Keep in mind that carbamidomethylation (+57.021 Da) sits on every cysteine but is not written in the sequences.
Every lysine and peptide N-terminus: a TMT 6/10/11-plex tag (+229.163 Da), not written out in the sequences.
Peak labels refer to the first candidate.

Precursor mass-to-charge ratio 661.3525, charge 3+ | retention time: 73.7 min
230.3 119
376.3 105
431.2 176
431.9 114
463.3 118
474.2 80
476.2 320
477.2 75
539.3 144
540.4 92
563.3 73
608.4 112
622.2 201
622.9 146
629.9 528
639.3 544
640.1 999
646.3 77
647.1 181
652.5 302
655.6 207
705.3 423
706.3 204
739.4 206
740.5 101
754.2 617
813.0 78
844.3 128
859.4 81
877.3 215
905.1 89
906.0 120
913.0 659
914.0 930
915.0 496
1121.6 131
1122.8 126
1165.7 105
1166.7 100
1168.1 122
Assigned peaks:
y(1) 376.3
y(2) 539.3
y(4) 739.4
y(8) 1121.6
y(9)^2+ 639.3
y(11)^2+ 754.2
b(2) 476.2
b(4) 705.3
b(5)^2+ 431.2
b(9)^2+ 622.2
b(5)-NH3 844.3
parent-H2O^3+ 655.6
b(2) isotope 477.2
b(4) isotope 706.3
y(4) isotope 740.5
Top candidate: MDNDRPGVQ[+0.9840]VTYK
Confidence: 90%
PTMs: deamidation on Q9; Formula: C80[13C]8H142N20[15N]2O27S; Mass error: +0.6 ppm; Explained intensity: 37%; Order taken from the database: M1-D2, N3-D4, P6-Q9, V10-T11

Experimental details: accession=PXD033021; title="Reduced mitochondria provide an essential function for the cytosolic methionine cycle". Source organism: Paratrimastix pyriformis. Conditions of this sample: material: cells; tmt channels: differential centrifugation subcellular fractions (LOPIT). Digest: trypsin. Data were collected with CID fragmentation on Orbitrap Fusion. MS2 resolution: low (0.5 m/z tolerance).